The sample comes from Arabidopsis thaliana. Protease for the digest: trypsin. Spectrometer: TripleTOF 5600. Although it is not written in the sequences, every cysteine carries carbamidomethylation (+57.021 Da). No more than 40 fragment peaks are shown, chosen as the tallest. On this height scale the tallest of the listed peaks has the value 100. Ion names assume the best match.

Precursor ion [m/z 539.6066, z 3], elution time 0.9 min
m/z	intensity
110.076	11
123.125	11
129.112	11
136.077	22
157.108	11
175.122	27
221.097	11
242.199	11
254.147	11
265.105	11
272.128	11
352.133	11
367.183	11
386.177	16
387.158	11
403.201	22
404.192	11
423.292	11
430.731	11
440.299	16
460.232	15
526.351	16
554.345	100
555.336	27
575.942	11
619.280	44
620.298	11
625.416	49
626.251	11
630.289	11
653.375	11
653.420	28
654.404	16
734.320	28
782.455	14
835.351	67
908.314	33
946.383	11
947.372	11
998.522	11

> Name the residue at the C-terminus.
R, arginine.

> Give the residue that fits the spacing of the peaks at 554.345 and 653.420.
The spacing comes out at 99.075. That corresponds to valine (V), residue mass 99.068.

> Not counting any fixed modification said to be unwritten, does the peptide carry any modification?
No, nothing to report.

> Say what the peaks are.
129.112 a1
157.108 y1-18
175.122 y1
242.199 a2
272.128 y2-17
386.177 y3-17
403.201 y3
440.299 b4
526.351 a5
554.345 b5
619.280 y5
625.416 a6
653.420 b6
734.320 y6
782.455 b7
835.351 y7
946.383 y8-18
947.372 y8-17
998.522 b9

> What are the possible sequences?
RLGLNVETDSENNR, probability 0.99